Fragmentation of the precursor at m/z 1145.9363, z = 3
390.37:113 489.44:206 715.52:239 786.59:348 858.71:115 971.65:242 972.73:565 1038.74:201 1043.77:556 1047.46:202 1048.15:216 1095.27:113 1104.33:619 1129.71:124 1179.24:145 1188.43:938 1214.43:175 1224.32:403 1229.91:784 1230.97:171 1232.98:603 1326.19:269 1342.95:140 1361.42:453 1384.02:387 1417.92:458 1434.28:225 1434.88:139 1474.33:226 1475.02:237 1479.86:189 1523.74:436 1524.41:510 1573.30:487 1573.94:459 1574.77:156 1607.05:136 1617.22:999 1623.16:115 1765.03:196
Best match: INILDTPGFFDFVGEVEEAISVADAAIIVVSGK 0.90
Modified residues: none
Calculated mass: 3434.7861 Da
Precursor error: +0.3 ppm
Explained intensity: 76%
Bonds covered: 16 of 32
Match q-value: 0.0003
Protein match: Elongation factor G (SAMN02745229_02341, A0A1M5ZJ88)
Position in protein: 76-108
Organism: Butyrivibrio fibrisolvens
Assigned peaks:
390.37 113 y4
489.44 206 y5
715.52 239 y7
786.59 348 y8
858.71 115 ?
971.65 242 b9
972.73 565 y10
1038.74 201 b19-18^2+
1043.77 556 y11
1047.46 202 b19^2+
1048.15 216 ?
1095.27 113 b20-18^2+
1104.33 619 b20^2+
1129.71 124 ?
1179.24 145 ?
1188.43 938 b22-18^2+
1214.43 175 ?
1224.32 403 ?
1229.91 784 y13
1230.97 171 y13 iso1
1232.98 603 b23^2+
1326.19 269 ?
1342.95 140 y14
1361.42 453 b26^2+
1384.02 387 y27^2+
1417.92 458 b27^2+
1434.28 225 y28^2+
1434.88 139 ?
1474.33 226 b28^2+
1475.02 237 ?
1479.86 189 b13
1523.74 436 b29^2+
1524.41 510 ?
1573.30 487 b30^2+
1573.94 459 ?
1574.77 156 ?
1607.05 136 ?
1617.22 999 b31^2+
1623.16 115 ?
1765.03 196 b16

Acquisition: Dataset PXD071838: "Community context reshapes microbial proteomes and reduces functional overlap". Seven gut bacterial species were grown in YCFA medium with wheat straw fiber or fructose as single cultures, pairwise cultures and four-member consortia to test how community partners reshape each species' proteome. Cell pellets and culture supernatants were profiled by GeLC-MS/MS or fractionated shotgun proteomics. Pellets sonicated, supernatant proteins enriched with StrataClean beads; SDS-PAGE lanes cut and in-gel digested (pairwise pellets: S-Trap plus basic pH RP fractionation). C18 nanoLC 100 min gradient, CID on LTQ Orbitrap, Orbitrap Velos Pro or Orbitrap Elite. Proteins were subjected to digestion with trypsin. Precursor fragmentation: CID. Fragment m/z values are accurate only to about 0.5.